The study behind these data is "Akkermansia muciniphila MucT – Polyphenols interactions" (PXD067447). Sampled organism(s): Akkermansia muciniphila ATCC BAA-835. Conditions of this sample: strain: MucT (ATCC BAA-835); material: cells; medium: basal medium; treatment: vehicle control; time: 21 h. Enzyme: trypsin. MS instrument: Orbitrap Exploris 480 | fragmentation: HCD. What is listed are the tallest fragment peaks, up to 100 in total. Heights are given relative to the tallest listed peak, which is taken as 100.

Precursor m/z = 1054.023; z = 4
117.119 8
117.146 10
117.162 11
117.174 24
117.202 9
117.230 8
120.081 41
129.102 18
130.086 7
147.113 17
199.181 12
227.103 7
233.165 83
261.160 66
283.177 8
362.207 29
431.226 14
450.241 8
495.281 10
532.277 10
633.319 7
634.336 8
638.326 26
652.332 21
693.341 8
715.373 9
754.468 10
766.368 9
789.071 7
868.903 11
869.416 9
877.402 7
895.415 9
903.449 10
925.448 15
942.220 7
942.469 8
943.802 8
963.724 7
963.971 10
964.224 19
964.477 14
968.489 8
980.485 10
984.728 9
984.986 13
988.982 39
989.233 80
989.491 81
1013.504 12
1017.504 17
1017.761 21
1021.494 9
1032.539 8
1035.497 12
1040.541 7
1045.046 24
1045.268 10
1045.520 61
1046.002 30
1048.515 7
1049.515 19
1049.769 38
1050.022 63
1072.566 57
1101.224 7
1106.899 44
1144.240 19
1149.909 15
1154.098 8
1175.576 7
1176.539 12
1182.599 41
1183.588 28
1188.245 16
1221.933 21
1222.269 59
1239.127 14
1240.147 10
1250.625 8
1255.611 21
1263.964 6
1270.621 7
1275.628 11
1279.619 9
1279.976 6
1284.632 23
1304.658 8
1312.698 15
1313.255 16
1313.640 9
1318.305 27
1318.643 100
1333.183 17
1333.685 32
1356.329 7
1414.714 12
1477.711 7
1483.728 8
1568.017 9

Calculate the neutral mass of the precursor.
4212.063 Da, obtained as 4 × (m/z − 1.00728).

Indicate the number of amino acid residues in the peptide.
39 residues long.

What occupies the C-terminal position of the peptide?
Lysine (K)

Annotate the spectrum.
* 147.113 = y_1 +K
* 450.241 = y_4 +CSI
* 495.281 = y_9(2+)
* 1275.628 = y_12 +NGD
* 638.326 = y_12(2+)
* 1477.711 = y_14 +SD
* 903.449 = y_17(2+) +NTL
* 1072.566 = y_20(2+) +PLK
* 715.373 = y_20(3+)
* 1154.098 = y_21(2+) +Y
* 1182.599 = y_22(2+) +G
* 1239.127 = y_23(2+) +I
* 1304.658 = y_24(2+) +M
* 1333.183 = y_25(2+) +G
* 1414.714 = y_26(2+) +Y
* 1106.899 = y_31(3+)
* 1149.909 = y_32(3+) +E
* 1188.245 = y_33(3+) +D
* 1221.933 = y_34(3+) +T
* 1255.611 = y_35(3+) +T
* 1284.632 = y_36(3+) +S
* 963.724 = y_36(4+)
* 1318.305 = y_37(3+) +T
* 988.982 = y_37(4+)
* 261.160 = b_2 +FL
* 362.207 = b_3 +T
* 766.368 = b_7
* 895.415 = b_8 +E
* 693.341 = b_13(2+)
* 868.903 = b_16(2+) +YGM
* 925.448 = b_17(2+) +I
* 1035.497 = b_19(2+) +GY
* 1318.643 = b_37(3+)
* 1356.329 = b_38(3+) +I
* 129.102 = y_1-H2O
* 130.086 = y_1-NH3
* 431.226 = b_4-H2O
* 532.277 = b_5-H2O
* 633.319 = b_6-H2O
* 877.402 = b_8-H2O
* 233.165 = a_2
* 1049.515 = p-H2O(4+)
* 1049.769 = p-NH3(4+)
* 227.103 = int(EP)
* 283.177 = int(PGK)
* 120.081 = F immonium
* 963.971 = y_36(4+) M+1
* 964.224 = y_36(4+) M+2
* 964.477 = y_36(4+) M+3
* 989.233 = y_37(4+) M+1
* 989.491 = y_37(4+) M+2
* 1050.022 = p-NH3(4+) M+1
* 1222.269 = y_34(3+) M+1
* 1333.685 = y_25(2+) M+1

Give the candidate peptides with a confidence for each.
FLTSTTDEPGKAHYGMIGYPLKNTLSDNGDVNRGICSIK
Estimated confidence: firm, 99%
Also possible: none